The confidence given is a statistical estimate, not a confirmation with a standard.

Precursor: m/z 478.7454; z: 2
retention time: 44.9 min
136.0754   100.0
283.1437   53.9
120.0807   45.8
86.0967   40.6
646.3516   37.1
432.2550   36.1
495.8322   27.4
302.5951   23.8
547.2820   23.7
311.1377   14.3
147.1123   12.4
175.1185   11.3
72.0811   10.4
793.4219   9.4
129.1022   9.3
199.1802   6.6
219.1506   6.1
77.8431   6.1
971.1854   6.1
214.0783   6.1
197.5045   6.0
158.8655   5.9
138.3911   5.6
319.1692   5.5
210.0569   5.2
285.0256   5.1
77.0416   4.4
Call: YFVDIGSR, probability 0.99
Mods: none
Molecular formula: C44H65N11O13
Calculated monoisotopic mass: 955.4763 Da
Intensity explained: 74%
Cleavages seen: 6 of 7
Precursor neutral mass: 955.476 Da
Residues the ladder does not order: G6-S7
Identified fragments:
ion	m/z
y1	175.1185
y3	319.1692
y4	432.2550
y5	547.2820
y6	646.3516
y7	793.4219
b2	311.1377
a2	283.1437
V immonium	72.0811
L/I immonium	86.0967
F immonium	120.0807
Y immonium	136.0754

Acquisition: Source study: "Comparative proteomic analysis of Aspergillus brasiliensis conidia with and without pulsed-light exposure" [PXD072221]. The sample was prepared from Aspergillus brasiliensis CBS 101740. Sample conditions: strain: CBS 101740; material: conidia; treatment: untreated control; dose: 0 J/cm2. For digestion, trypsin was used. Instrument of acquisition: Q Exactive HF.